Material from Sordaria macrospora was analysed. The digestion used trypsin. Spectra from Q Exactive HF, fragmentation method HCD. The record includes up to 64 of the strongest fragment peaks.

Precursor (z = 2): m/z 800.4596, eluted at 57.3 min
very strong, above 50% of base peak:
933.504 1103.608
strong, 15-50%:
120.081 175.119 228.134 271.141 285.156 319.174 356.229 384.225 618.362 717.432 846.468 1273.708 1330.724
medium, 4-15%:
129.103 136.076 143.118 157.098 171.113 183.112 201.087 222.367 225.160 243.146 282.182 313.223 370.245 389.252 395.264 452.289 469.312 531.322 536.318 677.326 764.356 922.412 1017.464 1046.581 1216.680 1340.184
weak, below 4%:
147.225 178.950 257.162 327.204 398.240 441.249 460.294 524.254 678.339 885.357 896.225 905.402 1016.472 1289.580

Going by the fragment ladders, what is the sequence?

Precursor: m/z 800.4596; charge: 2+; neutral mass: 1598.905 Da.

y series, C-terminal residue first, counted from water plus a proton (19.018):
y1 175.119: +156.101 = R
y3 389.252: +214.133 = tentatively L/I + T, order unknown
y4 460.294: +71.042 = A
y5 531.322: +71.028 = A
y6 618.362: +87.040 = S
y7 717.432: +99.070 = V
y8 846.468: +129.036 = E
y9 933.504: +87.036 = S
y10 1046.581: +113.077 = L/I
y11 1103.608: +57.027 = G
y12 1216.680: +113.072 = L/I
y13 1273.708: +57.028 = G
y14 1330.724: +57.016 = G
Between the last y ion and the whole peptide (MH+): 269.19 = tentatively L/I + R, order unknown

b series, N-terminal residue first, counted from a proton (1.007):
b(n) 157.098: +156.091 = tentatively R, or G + V, order unknown
b(n) 327.204: +170.106 = tentatively A + V, or G + L/I, order unknown
b(n) 384.225: +57.021 = G

Given the precursor mass, the b ion at 157.098 and the y ion at 1330.724 break bonds that are 113.10 apart: L/I

From these steps alone: {156.091}LGGLGLSEVSAA{214.133}R. L stands for leucine or isoleucine, which have the same mass.

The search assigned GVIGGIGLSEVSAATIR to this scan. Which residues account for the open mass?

Gap 156.091 -> GV (156.090)
Gap 214.133 -> TI (214.132)
The whole peptide comes to 1598.899 Da, against 1598.905 measured.

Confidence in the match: very strong
What each peak is:
175.119 y(1)
389.252 y(3)
460.294 y(4)
531.322 y(5)
618.362 y(6)
717.432 y(7)
846.468 y(8)
933.504 y(9)
1046.581 y(10)
1103.608 y(11)
1216.680 y(12)
1273.708 y(13)
1330.724 y(14)
157.098 b(2)
327.204 b(4)
384.225 b(5)
536.318 b(7)-18
129.103 a(2)
356.229 a(5)
143.118 internal-IG-28
171.113 internal-IG
228.134 internal-IGG
285.156 internal-GGIG